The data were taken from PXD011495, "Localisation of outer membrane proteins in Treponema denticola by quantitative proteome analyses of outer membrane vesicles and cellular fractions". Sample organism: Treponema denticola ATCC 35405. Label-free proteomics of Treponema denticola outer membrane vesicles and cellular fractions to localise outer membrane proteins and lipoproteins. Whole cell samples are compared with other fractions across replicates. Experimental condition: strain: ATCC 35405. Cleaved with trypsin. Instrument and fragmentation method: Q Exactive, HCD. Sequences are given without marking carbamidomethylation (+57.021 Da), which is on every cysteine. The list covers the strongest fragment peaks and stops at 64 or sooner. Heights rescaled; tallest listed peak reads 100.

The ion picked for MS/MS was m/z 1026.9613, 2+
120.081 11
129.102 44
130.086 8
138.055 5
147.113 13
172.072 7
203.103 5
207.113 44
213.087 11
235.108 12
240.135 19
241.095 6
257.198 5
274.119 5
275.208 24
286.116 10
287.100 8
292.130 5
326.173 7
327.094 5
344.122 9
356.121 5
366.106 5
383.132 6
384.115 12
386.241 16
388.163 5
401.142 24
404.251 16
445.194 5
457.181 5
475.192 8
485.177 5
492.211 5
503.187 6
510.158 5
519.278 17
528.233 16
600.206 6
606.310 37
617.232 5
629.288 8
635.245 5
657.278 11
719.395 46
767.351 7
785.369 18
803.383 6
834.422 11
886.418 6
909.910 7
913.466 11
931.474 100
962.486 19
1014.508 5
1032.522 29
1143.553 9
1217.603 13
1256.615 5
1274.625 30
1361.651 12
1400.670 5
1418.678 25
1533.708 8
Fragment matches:
mz,ion
147.113,y_1+ +K
275.208,y_2+ +K
404.251,y_3+ +E
519.278,y_4+ +D
606.310,y_5+ +S
719.395,y_6+ +L
834.422,y_7+ +D
931.474,y_8+ +P
1032.522,y_9+ +T
1217.603,y_11+ +GQ
1274.625,y_12+ +G
1361.651,y_13+ +S
1418.678,y_14+ +G
1533.708,y_15+ +D
767.351,y_15++
909.910,y_19++
235.108,b_2+ +SF
292.130,b_3+ +G
635.245,b_7+
129.102,y_1-H2O+
130.086,y_1-NH3+
257.198,y_2-H2O+
386.241,y_3-H2O+
913.466,y_8-H2O+
1014.508,y_9-H2O+
1143.553,y_10-NH3+
1256.615,y_12-H2O+
1400.670,y_14-H2O+
274.119,b_3-H2O+
388.163,b_5-H2O+
503.187,b_6-NH3+
617.232,b_7-H2O+
207.113,a_2+
172.072,GN internal
213.087,PD internal
286.116,GGGN internal
287.100,GND internal
326.173,PDL internal
344.122,GGND internal
445.194,LSDE internal
528.233,PDLSD internal
657.278,PDLSDE internal
120.081,imm. F
Top hit: SFGGGNDGSGGQTPDLSDEKK (confidence 99%)
PTMs: none
Molecular formula: C83H129N25O36
Monoisotopic mass: 2051.9032 Da
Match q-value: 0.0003
Species: Treponema denticola
Precursor neutral mass: 2051.908 Da
Residues the ladder does not order: S1-F2, G4-N6, G11-Q12